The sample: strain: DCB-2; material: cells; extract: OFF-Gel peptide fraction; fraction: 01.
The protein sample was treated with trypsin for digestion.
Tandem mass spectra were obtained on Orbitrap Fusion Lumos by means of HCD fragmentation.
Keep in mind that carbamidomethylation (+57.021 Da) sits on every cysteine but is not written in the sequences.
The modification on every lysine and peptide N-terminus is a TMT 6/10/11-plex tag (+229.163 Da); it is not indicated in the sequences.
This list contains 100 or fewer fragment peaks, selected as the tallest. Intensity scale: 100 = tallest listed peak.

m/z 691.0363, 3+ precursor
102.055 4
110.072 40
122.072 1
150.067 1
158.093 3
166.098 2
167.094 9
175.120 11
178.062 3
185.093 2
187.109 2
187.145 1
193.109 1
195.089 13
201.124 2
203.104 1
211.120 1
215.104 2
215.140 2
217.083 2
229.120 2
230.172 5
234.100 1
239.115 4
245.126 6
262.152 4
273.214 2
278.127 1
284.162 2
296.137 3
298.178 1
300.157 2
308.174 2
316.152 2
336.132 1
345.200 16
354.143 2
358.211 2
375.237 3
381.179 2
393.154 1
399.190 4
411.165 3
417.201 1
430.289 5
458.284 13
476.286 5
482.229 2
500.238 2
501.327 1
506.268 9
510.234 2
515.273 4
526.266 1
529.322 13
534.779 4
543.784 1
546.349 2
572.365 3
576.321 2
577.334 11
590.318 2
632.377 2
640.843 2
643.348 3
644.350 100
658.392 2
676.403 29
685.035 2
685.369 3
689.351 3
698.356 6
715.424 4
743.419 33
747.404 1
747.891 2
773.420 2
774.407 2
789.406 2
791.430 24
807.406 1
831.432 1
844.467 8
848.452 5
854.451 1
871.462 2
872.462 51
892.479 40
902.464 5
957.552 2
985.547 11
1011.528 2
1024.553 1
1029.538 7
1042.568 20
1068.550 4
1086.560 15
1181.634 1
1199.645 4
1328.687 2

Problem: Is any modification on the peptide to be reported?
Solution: No modifications to list.

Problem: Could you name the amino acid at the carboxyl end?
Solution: The residue is arginine (R).

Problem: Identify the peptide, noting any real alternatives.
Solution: DIADVELGHTDVTTISR (0.99)

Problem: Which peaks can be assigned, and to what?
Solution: 102.055 (imm(E)) | 110.072 (imm(H)) | 158.093 (y1-NH3+) | 167.094 (internal GH-CO) | 175.120 (y1+) | 185.093 (internal TT-H2O) | 187.109 (internal DV-CO) | 187.145 (internal TI-CO) | 195.089 (internal GH) | 201.124 (internal VT) | 203.104 (internal TT) | 211.120 (internal HT-CO) | 215.104 (internal DV) | 215.140 (internal TI) | 217.083 (internal TD) | 229.120 (internal VE) | 230.172 (tag ion) | 239.115 (internal HT) | 245.126 (y2-NH3+) | 262.152 (y2+) | 278.127 (internal GHT-H2O) | 296.137 (internal GHT) | 300.157 (internal IAD) | 308.174 (internal LGH) | 316.152 (internal TDV) | 336.132 (internal HTD-H2O) | 345.200 (b1+) | 354.143 (internal HTD) | 358.211 (y3-NH3+) | 375.237 (y3+) | 411.165 (internal GHTD) | 417.201 (internal TDVT) | 430.289 (a2+) | 458.284 (b2+) | 476.286 (y4+) | 501.327 (a3+) | 506.268 (y9-H2O++) | 515.273 (y9++) | 529.322 (b3+) | 534.779 (y10-H2O++) | 543.784 (y10++) | 577.334 (y5+) | 590.318 (b9++) | 640.843 (b10++) | 644.350 (b4+) | 658.392 (y6-H2O+) | 676.403 (y6+) | 685.035 (prec-H2O+++) | 685.369 (prec-NH3+++) | 689.351 (b11-H2O++) | 698.356 (b11++) | 715.424 (a5+) | 743.419 (b5+) | 747.891 (b12++) | 773.420 (y7-H2O+) | 774.407 (y7-NH3+) | 789.406 (b13-H2O++) | 791.430 (y7+) | 844.467 (a6+) | 854.451 (b6-H2O+) | 872.462 (b6+) | 892.479 (y8+) | 957.552 (a7+) | 985.547 (b7+) | 1011.528 (y9-H2O+) | 1024.553 (b8-H2O+) | 1029.538 (y9+) | 1042.568 (b8+) | 1068.550 (y10-H2O+) | 1086.560 (y10+) | 1181.634 (y11-H2O+) | 1199.645 (y11+) | 1328.687 (y12+)

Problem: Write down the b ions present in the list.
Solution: b1, b2, b3, b4, b5, b6, b7, b8, b9, b10, b11 and b12.

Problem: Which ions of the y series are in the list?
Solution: y1, y2, y3, y4, y5, y6, y7, y8, y9, y10, y11 and y12.

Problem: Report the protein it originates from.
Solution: Acriflavin resistance protein (Dhaf_4520, B8FWM3), residues 257 to 273.